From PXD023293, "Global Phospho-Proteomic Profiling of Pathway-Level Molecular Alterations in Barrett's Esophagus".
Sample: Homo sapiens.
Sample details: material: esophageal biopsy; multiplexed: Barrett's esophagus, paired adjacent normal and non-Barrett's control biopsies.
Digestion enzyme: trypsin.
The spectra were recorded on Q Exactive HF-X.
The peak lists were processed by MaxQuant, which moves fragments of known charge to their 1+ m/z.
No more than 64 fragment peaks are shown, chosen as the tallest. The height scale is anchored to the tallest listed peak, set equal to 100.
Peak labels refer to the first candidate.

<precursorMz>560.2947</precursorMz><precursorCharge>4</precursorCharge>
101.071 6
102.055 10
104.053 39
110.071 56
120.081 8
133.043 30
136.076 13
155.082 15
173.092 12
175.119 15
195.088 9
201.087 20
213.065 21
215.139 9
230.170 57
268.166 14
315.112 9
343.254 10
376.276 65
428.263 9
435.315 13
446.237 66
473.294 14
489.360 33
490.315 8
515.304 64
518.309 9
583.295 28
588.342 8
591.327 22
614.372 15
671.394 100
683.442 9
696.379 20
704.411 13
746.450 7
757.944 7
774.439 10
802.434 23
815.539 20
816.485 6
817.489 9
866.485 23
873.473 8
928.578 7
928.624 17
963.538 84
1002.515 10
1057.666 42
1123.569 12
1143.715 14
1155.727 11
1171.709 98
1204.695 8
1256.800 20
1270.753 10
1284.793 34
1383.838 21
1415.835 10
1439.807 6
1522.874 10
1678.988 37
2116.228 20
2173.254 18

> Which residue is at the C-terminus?
Residue: arginine (R).

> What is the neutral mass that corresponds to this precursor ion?
From (m/z − 1.00728) × 4 we get 2237.150 Da.

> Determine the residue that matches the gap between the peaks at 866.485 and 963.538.
A difference of 97.053 is observed; it matches proline (P), residue mass 97.053.

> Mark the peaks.
175.119: y1 | 446.237: y4 | 583.295: y5 | 696.379: y6 | 866.485: y8 | 963.538: y9 | 1123.569: y10 | 343.254: b1 | 515.304: b3 | 614.372: b4 | 671.394: b5 | 802.434: b6 | 873.473: b7 | 1002.515: b8 | 774.439: a6 | 268.166: internal-PGL | 315.112: internal-C[+57.0215]PG | 518.309: internal-PGLLH | 102.055: E immonium | 104.053: M immonium | 110.071: H immonium | 133.043: C(cam) immonium | 230.170: intact tag

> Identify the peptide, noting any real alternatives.
[+229.1629]-LGDVGMAELC[+57.0215]PGLLHPSSR (0.99)